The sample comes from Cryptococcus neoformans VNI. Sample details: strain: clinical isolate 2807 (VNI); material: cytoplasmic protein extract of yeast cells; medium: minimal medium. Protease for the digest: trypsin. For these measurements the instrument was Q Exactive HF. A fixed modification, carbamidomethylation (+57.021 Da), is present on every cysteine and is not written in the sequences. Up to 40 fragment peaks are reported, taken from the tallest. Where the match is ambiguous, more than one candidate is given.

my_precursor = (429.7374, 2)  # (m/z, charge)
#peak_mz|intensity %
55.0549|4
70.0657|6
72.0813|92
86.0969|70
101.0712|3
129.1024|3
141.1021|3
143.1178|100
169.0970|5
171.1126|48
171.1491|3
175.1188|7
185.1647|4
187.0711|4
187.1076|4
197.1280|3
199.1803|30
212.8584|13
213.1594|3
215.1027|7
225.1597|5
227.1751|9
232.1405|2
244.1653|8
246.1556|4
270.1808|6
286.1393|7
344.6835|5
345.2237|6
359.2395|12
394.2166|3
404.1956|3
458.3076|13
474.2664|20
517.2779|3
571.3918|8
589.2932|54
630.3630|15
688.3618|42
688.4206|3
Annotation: {"143.1178": "a2", "72.0813": "imm(V)", "86.0969": "imm(L/I)", "589.2932": "y5", "171.1126": "b2", "688.3618": "y6", "474.2664": "y4", "359.2395": "y3", "215.1027": "VD internal", "175.1188": "y1", "270.1808": "b3", "344.6835": "y6^2+", "185.1647": "LV-CO internal", "246.1556": "y2", "187.1076": "VD-CO internal", "213.1594": "LV internal"}
Assignment: GLVDDLAR
Confidence in the match: 0.99
Other candidates: none
Modifications: none
Molecular formula: C36H63N11O13
Calculated mass: 857.4607 Da
Precursor mass error: -0.5 ppm
Cleavages seen: 6 of 7
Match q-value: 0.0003
Protein: Leukotriene A-4 hydrolase/aminopeptidase (CNAG_02076, J9VNA2)
Residues: 364-371
Protein's organism: Cryptococcus neoformans
Precursor neutral mass: 857.460 Da